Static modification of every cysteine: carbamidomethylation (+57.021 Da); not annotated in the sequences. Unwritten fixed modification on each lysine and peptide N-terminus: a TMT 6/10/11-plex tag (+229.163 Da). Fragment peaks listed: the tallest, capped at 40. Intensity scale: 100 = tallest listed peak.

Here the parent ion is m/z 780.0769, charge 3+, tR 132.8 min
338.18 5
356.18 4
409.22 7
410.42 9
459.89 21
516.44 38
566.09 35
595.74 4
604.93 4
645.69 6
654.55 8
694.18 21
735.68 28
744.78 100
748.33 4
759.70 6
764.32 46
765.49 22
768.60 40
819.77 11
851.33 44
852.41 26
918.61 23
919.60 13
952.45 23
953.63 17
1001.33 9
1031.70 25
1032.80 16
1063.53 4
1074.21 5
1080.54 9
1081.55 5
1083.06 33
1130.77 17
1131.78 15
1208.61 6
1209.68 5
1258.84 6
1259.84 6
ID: EFLEAVIVQQTSPEEAYR - confident, 99%
Modifications: only the fixed ones; Formula: C102[13C]4H165N24[15N]O34; Calculated mass: 2337.2055 Da; Explained intensity: 83%; Organism: Paratrimastix pyriformis; Order not fixed by the main ion series: E1-E4, P13-E15, Y17-R18
Fragment matches:
338.18 5 y2
356.18 4 unknown
409.22 7 y3
410.42 9 b5²⁺
459.89 21 b6²⁺
516.44 38 b7²⁺
566.09 35 b8²⁺
595.74 4 unknown
604.93 4 y10²⁺
645.69 6 unknown
654.55 8 y11²⁺
694.18 21 b10²⁺
735.68 28 b11-H2O²⁺
744.78 100 b11²⁺
748.33 4 b4
759.70 6 unknown
764.32 46 y6
765.49 22 y6 13C
768.60 40 unknown
819.77 11 unknown
851.33 44 y7
852.41 26 y7 13C
918.61 23 b6
919.60 13 b6 13C
952.45 23 y8
953.63 17 y8 13C
1001.33 9 b16²⁺
1031.70 25 b7
1032.80 16 b7 13C
1063.53 4 y9-NH3
1074.21 5 unknown
1080.54 9 y9
1081.55 5 y9 13C
1083.06 33 unknown
1130.77 17 b8
1131.78 15 unknown
1208.61 6 y10
1209.68 5 y10 13C
1258.84 6 b9
1259.84 6 b9 13C

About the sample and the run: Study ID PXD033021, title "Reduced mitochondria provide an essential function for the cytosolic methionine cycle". Taxonomy: Paratrimastix pyriformis. Conditions of this sample: material: cells; tmt channels: differential centrifugation subcellular fractions (LOPIT). The peptides come from proteins digested with trypsin. Fragmentation by CID; spectra measured on Orbitrap Fusion. Fragments were measured at unit resolution, so match them within 0.5 m/z.